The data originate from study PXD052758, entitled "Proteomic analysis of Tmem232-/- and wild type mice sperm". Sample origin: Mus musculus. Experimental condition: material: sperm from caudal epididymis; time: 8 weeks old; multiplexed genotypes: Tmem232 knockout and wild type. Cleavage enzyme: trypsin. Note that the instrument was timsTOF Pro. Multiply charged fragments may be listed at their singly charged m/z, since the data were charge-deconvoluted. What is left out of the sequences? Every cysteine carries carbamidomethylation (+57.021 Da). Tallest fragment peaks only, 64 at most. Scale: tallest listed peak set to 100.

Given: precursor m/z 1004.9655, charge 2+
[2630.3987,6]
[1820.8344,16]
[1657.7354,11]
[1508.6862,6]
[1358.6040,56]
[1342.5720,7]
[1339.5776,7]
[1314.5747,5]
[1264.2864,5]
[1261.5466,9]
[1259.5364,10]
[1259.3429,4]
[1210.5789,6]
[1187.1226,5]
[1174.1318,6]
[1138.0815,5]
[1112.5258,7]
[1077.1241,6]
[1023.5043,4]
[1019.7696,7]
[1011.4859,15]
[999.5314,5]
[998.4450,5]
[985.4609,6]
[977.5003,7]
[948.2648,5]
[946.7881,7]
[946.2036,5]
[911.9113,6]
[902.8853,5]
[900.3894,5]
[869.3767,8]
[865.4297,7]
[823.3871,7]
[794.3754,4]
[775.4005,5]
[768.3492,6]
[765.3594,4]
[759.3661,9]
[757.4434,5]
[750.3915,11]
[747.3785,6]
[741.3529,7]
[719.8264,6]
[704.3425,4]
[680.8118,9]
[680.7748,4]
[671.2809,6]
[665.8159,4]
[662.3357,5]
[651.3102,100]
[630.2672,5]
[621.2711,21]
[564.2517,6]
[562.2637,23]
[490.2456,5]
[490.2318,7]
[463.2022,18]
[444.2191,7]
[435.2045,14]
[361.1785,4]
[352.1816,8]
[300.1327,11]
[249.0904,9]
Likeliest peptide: M[+15.9949]TQIMFETFNVPAMYVA (prob. 0.98)
Formula: C91H137N19O26S3 | Monoisotopic mass: 2007.9144 Da | Precursor error: +1.0 ppm | Bonds covered: 10 of 16 | Precursor neutral mass: 2007.916 Da | Termini: one end was not made by the enzyme
Fragment annotation: 249.09: b(2); 352.18: y(3); 463.20: PAMY internal; 490.23: b(4); 562.26: PAMYV internal; 621.27: b(5); 651.31: y(6); 704.34: b(6)-CH4SO; 750.39: y(7); 768.35: b(6); 998.45: b(8); 1011.49: y(9); 1112.53: y(10); 1259.54: b(10); 1358.60: b(11); 1508.69: b(13)-H2O; 1657.74: b(14); 1820.83: b(15)